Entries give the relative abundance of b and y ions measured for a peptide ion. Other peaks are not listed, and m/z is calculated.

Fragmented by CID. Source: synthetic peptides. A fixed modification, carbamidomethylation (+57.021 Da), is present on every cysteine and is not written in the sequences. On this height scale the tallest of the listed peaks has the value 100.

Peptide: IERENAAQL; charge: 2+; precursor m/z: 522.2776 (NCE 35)
243.134	11 [b2+]
260.160	12 [y2+]
331.198	5 [y3+]
392.701	6 [b7++]
399.235	5 [b3+]
401.214	8 [y7++]
402.235	2 [y4+]
456.730	100 [b8++]
465.736	5 [y8++]
528.278	2 [b4+]
642.321	4 [b5+]
713.358	12 [b6+]
784.395	35 [b7+]
801.421	5 [y7+]
912.453	5 [b8+]
930.464	1 [y8+]

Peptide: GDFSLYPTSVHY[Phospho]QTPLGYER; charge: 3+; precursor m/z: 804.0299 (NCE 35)
407.156	1 [b4+]
520.240	8 [b5+]
524.246	1 [y4+]
637.330	1 [y5+]
672.293	2 [y10++]
683.304	15 [b6+]
721.827	1 [y11++]
734.383	5 [y6+]
765.343	3 [y12++]
788.329	2 [b13++]
815.867	3 [y13++]
835.431	1 [y7+]
838.853	3 [b14++]
864.393	100 [y14++]
945.925	96 [y15++]
1002.467	19 [y16++]
1045.983	16 [y17++]
1119.517	2 [y18++]

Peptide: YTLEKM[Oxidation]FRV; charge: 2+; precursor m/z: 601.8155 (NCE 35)
265.118	13 [b2+]
274.187	4 [y2+]
284.649	4 [y4++]
348.697	9 [y5++]
378.202	2 [b3+]
413.218	16 [y6++]
421.256	23 [y3+]
469.760	100 [y7++]
507.245	17 [b4+]
520.284	70 [y8++]
543.276	66 [b8++]
568.291	41 [y4+]
635.340	3 [b5+]
696.386	56 [y5+]
782.375	4 [b6+]
825.429	43 [y6+]
929.444	3 [b7+]
938.513	32 [y7+]
1039.560	2 [y8+]

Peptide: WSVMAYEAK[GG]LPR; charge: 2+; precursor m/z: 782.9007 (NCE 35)
272.172	48 [y2+]
274.119	4 [b2+]
373.187	7 [b3+]
385.256	57 [y3+]
504.228	9 [b4+]
531.291	7 [y8++]
575.265	7 [b5+]
590.776	3 [b9++]
596.811	13 [y9++]
627.394	54 [y4+]
646.345	35 [y10++]
647.318	5 [b10++]
689.861	9 [y11++]
695.845	2 [b11++]
698.431	73 [y5+]
738.328	12 [b6+]
827.473	74 [y6+]
867.371	8 [b7+]
938.408	9 [b8+]
990.537	100 [y7+]
1061.574	62 [y8+]
1180.546	45 [b9+]
1192.614	37 [y9+]
1291.683	4 [y10+]
1293.630	51 [b10+]
1390.682	3 [b11+]

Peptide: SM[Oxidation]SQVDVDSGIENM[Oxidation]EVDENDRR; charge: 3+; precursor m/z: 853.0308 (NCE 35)
322.107	2 [b3+]
331.220	2 [y2+]
345.170	3 [y5++]
402.683	1 [y6++]
450.165	4 [b4+]
549.234	8 [b5+]
590.257	2 [y9++]
647.278	8 [y10++]
664.261	6 [b6+]
689.333	4 [y5+]
711.799	4 [y11++]
763.329	6 [b7+]
796.852	5 [y13++]
804.359	2 [y6+]
840.368	17 [y14++]
897.882	25 [y15++]
903.428	2 [y7+]
947.416	19 [y16++]
965.388	2 [b9+]
1004.929	81 [y17++]
1022.410	5 [b10+]
1032.470	6 [y8+]
1054.464	49 [y18++]
1118.493	17 [y19++]
1135.494	3 [b11+]
1162.009	100 [y20++]
1235.526	1 [y21++]